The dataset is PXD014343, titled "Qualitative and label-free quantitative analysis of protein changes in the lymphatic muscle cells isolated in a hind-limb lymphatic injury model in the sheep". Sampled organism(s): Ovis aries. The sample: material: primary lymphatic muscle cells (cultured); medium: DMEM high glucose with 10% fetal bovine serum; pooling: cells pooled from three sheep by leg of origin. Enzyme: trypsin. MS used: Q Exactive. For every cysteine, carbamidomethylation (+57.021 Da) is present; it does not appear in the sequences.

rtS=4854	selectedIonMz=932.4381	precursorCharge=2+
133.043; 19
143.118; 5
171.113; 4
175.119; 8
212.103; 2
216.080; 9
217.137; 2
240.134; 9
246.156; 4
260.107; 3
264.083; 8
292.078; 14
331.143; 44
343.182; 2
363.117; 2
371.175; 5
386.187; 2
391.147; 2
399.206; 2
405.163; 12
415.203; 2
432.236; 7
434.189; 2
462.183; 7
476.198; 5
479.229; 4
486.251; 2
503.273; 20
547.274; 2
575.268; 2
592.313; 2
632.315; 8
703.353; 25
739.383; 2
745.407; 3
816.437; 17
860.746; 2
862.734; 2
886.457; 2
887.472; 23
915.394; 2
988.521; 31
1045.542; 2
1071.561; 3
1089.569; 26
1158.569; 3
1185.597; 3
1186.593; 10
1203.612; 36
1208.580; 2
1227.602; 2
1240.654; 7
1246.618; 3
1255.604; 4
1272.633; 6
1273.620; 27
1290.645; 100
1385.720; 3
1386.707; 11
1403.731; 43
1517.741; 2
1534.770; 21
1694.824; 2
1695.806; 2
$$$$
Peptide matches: no reliable match
Neutral mass: 1862.862 Da